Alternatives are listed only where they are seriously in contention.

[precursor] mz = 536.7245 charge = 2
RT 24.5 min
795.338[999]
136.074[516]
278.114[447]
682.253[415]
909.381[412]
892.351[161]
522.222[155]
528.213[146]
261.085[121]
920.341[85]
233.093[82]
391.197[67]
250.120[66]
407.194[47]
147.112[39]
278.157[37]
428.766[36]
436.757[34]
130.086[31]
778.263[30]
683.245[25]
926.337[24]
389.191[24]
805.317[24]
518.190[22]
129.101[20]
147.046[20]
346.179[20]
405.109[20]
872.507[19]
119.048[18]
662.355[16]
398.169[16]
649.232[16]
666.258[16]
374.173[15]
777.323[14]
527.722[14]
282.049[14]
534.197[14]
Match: YNLC(+57.02)DEMK (99%)
Elemental formula: C44H69N11O16S2
Monoisotopic mass: 1071.4365 Da
Explained intensity: 90%
Cleavages seen: 7 of 7
Neutral mass: 1071.434 Da
Order not fixed by the main ion series: none
Assignments: 795.34 = y6, 136.07 = imm Y, 278.11 = b2, 682.25 = y5, 909.38 = y7, 892.35 = y7-NH3, 522.22 = y4, 528.21 = precursor-NH3^2, 261.09 = b2-NH3, 391.20 = b3, 250.12 = a2, 407.19 = y3, 147.11 = y1, 278.16 = y2, 130.09 = y1-NH3, 778.26 = b6-NH3, 926.34 = b7, 518.19 = internal-LC(+57.02)DE, 129.10 = y1-H2O, 405.11 = internal-C(+57.02)DE, 398.17 = y6^2, 649.23 = b5-NH3, 666.26 = b5, 374.17 = b3-NH3, 777.32 = y6-H2O, 527.72 = precursor-H2O^2, 534.20 = b4-NH3

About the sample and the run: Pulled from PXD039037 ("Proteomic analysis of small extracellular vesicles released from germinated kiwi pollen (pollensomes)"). Organism: Actinidia chinensis. The proteins underwent trypsin digestion. These spectra were measured on TripleTOF 6600.